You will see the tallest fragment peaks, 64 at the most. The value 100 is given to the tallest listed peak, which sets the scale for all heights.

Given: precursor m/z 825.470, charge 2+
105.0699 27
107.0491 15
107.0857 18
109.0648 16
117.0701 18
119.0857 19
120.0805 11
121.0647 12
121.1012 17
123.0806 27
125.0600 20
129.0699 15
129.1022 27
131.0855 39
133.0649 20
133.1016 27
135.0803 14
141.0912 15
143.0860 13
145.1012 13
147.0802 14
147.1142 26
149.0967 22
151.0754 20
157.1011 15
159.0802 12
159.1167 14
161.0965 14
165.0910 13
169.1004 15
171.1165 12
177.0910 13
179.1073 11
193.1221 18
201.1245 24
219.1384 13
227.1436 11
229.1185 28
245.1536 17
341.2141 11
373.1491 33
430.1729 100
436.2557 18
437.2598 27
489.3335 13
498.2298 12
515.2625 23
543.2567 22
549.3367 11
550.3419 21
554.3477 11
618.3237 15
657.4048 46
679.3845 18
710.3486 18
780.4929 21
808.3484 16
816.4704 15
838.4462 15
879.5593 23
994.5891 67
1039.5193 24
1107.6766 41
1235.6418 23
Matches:
* [Gln->pyro-Glu]-QFNGLLDVYKKTLK	50%
* [Gln->pyro-Glu]-QFNGLIDVYKKTLK	50%
I/L variants: identical fragment masses.
Precursor neutral mass: 1648.925 Da
Peak identities for the first candidate:
Imm-F: 120.0805
y1-H2O: 129.1022
y1: 147.1142
b3: 373.1491
b4: 430.1729
y4: 489.3335
a5: 515.2625
b5: 543.2567
y9^2+: 554.3477
y6: 780.4929
precursor-H2O^2+: 816.4704
y7: 879.5593
y8: 994.5891
y9: 1107.6766

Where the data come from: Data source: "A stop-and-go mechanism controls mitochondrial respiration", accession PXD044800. The sample is from Saccharomyces cerevisiae. The sample: material: mitochondria. The enzyme used for digestion was trypsin. The measurements were made on Orbitrap Exploris 480.